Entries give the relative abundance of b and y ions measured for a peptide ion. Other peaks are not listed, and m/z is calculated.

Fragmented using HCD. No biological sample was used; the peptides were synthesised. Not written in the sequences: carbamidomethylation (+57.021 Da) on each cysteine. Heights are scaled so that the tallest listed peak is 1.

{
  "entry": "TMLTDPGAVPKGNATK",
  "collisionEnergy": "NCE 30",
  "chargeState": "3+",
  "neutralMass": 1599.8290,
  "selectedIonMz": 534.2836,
  "data": [[1154.616, 0.02, "y12"], [1039.589, 0.11, "y11"], [942.537, 0.04, "y10"], [885.515, 0.02, "y9"], [814.478, 0.06, "y8"], [750.398, 0.01, "y15^2"], [715.410, 0.32, "y7"], [684.878, 0.26, "y14^2"], [628.336, 0.16, "y13^2"], [618.357, 0.01, "y6"], [577.812, 0.15, "y12^2"], [520.298, 1.00, "y11^2"], [490.262, 0.03, "y5"], [471.772, 0.02, "y10^2"], [447.227, 0.01, "b4"], [358.208, 0.03, "y7^2"], [346.180, 0.02, "b3"], [248.160, 0.01, "y2"], [233.095, 0.23, "b2"], [147.113, 0.04, "y1"]]
}

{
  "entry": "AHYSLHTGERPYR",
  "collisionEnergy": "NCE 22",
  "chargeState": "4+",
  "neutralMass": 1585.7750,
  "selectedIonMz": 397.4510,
  "data": [[608.315, 0.18, "y10^2"], [572.283, 0.04, "b5"], [564.799, 0.11, "y9^2"], [508.257, 0.21, "y8^2"], [505.920, 0.18, "y12^3"], [460.234, 1.00, "y11^3"], [459.199, 0.04, "b4"], [439.728, 0.71, "y7^2"], [435.235, 0.04, "y3"], [405.879, 0.14, "y10^3"], [389.204, 0.25, "y6^2"], [376.868, 0.07, "y9^3"], [372.167, 0.04, "b3"], [355.174, 0.14, "b6^2"], [339.174, 0.14, "y8^3"], [209.103, 0.36, "b2"]]
}

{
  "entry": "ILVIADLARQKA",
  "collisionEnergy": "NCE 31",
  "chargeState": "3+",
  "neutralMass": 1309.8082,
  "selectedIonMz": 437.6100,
  "data": [[985.579, 0.24, "y9"], [872.495, 1.00, "y8"], [801.458, 0.48, "y7"], [686.431, 0.32, "y6"], [599.369, 0.23, "y11^2"], [573.347, 0.28, "y5"], [542.827, 0.56, "y10^2"], [502.310, 0.07, "y4"], [493.293, 0.62, "y9^2"], [436.751, 0.53, "y8^2"], [401.233, 0.15, "y7^2"], [343.719, 0.10, "y6^2"], [326.244, 0.12, "b3"], [227.175, 0.58, "b2"], [218.150, 0.09, "y2"]]
}

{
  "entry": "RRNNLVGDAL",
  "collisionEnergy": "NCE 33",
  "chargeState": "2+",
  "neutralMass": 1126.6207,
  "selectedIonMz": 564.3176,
  "data": [[498.770, 0.04, "b9^2"], [463.252, 1.00, "b8^2"], [427.252, 0.06, "b3"], [405.738, 0.02, "b7^2"], [377.228, 0.04, "b6^2"], [327.693, 0.02, "b5^2"], [203.139, 0.04, "y2"], [132.102, 0.03, "y1"]]
}

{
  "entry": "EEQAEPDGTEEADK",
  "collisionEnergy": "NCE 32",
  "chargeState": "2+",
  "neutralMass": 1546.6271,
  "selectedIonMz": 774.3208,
  "data": [[1289.549, 0.01, "y12"], [1161.491, 0.13, "y11"], [1090.453, 0.12, "y10"], [961.411, 1.00, "y9"], [864.358, 0.06, "y8"], [749.331, 0.16, "y7"], [692.310, 0.02, "y6"], [591.262, 0.05, "y5"], [587.231, 0.03, "b5"], [481.209, 0.09, "y9^2"], [462.219, 0.07, "y4"], [458.188, 0.08, "b4"], [387.151, 0.12, "b3"], [333.177, 0.04, "y3"], [262.140, 0.03, "y2"], [259.092, 0.07, "b2"], [147.113, 0.02, "y1"]]
}

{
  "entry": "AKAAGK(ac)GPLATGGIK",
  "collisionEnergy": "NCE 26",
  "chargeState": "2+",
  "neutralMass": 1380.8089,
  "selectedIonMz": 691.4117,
  "data": [[1235.711, 0.20, "b14"], [1182.684, 0.88, "y13"], [1122.627, 0.11, "b13"], [1111.647, 0.61, "y12"], [1065.605, 0.03, "b12"], [1040.610, 0.65, "y11"], [1008.584, 0.07, "b11"], [983.588, 0.21, "y10"], [907.536, 0.16, "b10"], [836.499, 0.08, "b9"], [813.483, 1.00, "y9"], [756.461, 0.29, "y8"], [655.893, 0.23, "y14^2"], [626.362, 0.15, "b7"], [618.359, 0.03, "b14^2"], [591.846, 0.15, "y13^2"], [569.341, 0.45, "b6"], [561.817, 0.03, "b13^2"], [546.325, 0.14, "y6"], [520.809, 0.08, "y11^2"], [475.287, 0.17, "y5"], [399.235, 0.08, "b5"], [374.240, 0.11, "y4"], [342.214, 0.22, "b4"], [317.218, 0.03, "y3"], [271.176, 0.19, "b3"], [260.197, 0.03, "y2"], [200.139, 0.43, "b2"], [147.113, 0.15, "y1"]]
}

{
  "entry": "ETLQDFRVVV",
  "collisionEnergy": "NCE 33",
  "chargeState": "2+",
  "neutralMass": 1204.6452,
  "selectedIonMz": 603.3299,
  "data": [[1076.610, 0.02, "y9"], [975.562, 0.30, "y8"], [862.478, 0.75, "y7"], [734.420, 1.00, "y6"], [619.393, 0.50, "y5"], [488.285, 0.01, "y8^2"], [472.324, 0.27, "y4"], [431.743, 0.02, "y7^2"], [344.182, 0.01, "b3"], [231.098, 0.15, "b2"]]
}

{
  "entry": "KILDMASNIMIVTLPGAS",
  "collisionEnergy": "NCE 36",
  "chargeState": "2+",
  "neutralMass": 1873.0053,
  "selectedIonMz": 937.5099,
  "data": [[1329.727, 0.02, "b12"], [1230.658, 0.05, "b11"], [1117.574, 0.13, "b10"], [986.534, 0.13, "b9"], [873.450, 0.07, "b8"], [759.407, 0.02, "b7"], [715.891, 0.02, "b13^2"], [672.375, 0.03, "b6"], [615.833, 0.02, "b11^2"], [601.338, 0.02, "b5"], [559.291, 0.05, "b10^2"], [545.293, 0.02, "y6"], [493.771, 0.06, "b9^2"], [470.297, 0.02, "b4"], [444.245, 0.07, "y5"], [355.270, 0.01, "b3"], [331.161, 1.00, "y4"], [234.108, 0.03, "y3"], [177.087, 0.03, "y2"]]
}

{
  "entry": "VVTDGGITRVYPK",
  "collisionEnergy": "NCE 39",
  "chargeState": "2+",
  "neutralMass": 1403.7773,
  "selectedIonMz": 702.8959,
  "data": [[1206.648, 1.00, "y11"], [1161.626, 0.15, "b11"], [1105.600, 0.48, "y10"], [998.563, 0.10, "b10"], [990.573, 0.89, "y9"], [933.552, 0.21, "y8"], [899.495, 0.19, "b9"], [763.446, 0.21, "y6"], [662.398, 0.08, "y5"], [553.304, 0.09, "y10^2"], [495.790, 0.16, "y9^2"], [407.229, 0.15, "y3"], [244.166, 1.00, "y2"], [199.144, 0.64, "b2"], [147.113, 0.76, "y1"]]
}

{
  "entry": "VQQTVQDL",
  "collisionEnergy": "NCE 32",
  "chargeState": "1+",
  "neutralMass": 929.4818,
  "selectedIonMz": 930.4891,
  "data": [[575.304, 0.05, "y5"], [556.309, 0.15, "b5"], [474.256, 0.05, "y4"], [457.241, 0.57, "b4"], [375.187, 0.17, "y3"], [356.193, 0.42, "b3"], [228.134, 1.00, "b2"], [132.102, 0.05, "y1"]]
}

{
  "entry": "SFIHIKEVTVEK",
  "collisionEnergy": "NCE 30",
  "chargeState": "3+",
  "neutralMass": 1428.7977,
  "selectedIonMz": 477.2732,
  "data": [[1082.620, 0.02, "y9"], [954.541, 0.03, "b8"], [945.562, 0.31, "y8"], [855.472, 0.04, "b7"], [832.477, 0.25, "y7"], [726.430, 0.03, "b6"], [704.383, 0.19, "y6"], [671.890, 0.22, "y11^2"], [598.356, 1.00, "y10^2"], [575.340, 0.15, "y5"], [541.814, 0.69, "y9^2"], [528.298, 0.02, "b9^2"], [485.251, 0.11, "b4"], [477.774, 0.11, "b8^2"], [476.271, 0.27, "y4"], [473.284, 0.05, "y8^2"], [428.240, 0.05, "b7^2"], [416.742, 0.06, "y7^2"], [375.224, 0.09, "y3"], [276.155, 0.17, "y2"], [238.639, 0.02, "y4^2"], [235.108, 0.28, "b2"], [147.113, 0.19, "y1"]]
}